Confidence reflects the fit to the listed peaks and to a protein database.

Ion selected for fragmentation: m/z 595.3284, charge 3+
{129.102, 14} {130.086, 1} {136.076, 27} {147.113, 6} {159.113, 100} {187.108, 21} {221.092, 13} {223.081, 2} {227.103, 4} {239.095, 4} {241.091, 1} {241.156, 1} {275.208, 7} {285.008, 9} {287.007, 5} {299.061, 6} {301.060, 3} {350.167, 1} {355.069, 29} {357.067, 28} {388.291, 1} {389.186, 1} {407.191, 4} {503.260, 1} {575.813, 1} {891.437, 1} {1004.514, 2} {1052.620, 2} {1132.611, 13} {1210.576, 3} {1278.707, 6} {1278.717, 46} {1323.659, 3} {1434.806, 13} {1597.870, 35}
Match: SVYGVPELHREEIKK (99%)
Mods: none | Theoretical neutral mass: 1782.9628 Da | Error: +0.3 ppm | Intensity explained: 71% | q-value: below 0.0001 | Neutral mass: 1782.963 Da | Residues the ladder does not order: S1-V2, P6-E7, L8-E12
Identified fragments:
{129.102, 14}(y1-H2O) {130.086, 1}(y1-NH3) {136.076, 27}(immonium Y) {147.113, 6}(y1) {159.113, 100}(a2) {187.108, 21}(b2) {221.092, 13}(internal-YG) {223.081, 2}(?) {227.103, 4}(internal-PE) {239.095, 4}(?) {241.091, 1}(?) {241.156, 1}(?) {275.208, 7}(y2) {285.008, 9}(?) {287.007, 5}(?) {299.061, 6}(?) {301.060, 3}(?) {350.167, 1}(b3) {355.069, 29}(?) {357.067, 28}(?) {388.291, 1}(y3) {389.186, 1}(b4-H2O) {407.191, 4}(b4) {503.260, 1}(?) {575.813, 1}(?) {891.437, 1}(?) {1004.514, 2}(?) {1052.620, 2}(y8) {1132.611, 13}(?) {1210.576, 3}(?) {1278.707, 6}(?) {1278.717, 46}(y10) {1323.659, 3}(?) {1434.806, 13}(y12) {1597.870, 35}(y13)

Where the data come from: Organism(s): Nitrososphaera viennensis EN76. Experimental condition: strain: EN76; material: cells; treatment: copper limitation (TETA chelator); time: 13 days; extract: TRIzol protein extract. The protease here was trypsin. Note that the instrument was Q Exactive Plus. Peaks come from MaxQuant's processed lists, in which most multiply charged fragments are given as 1+.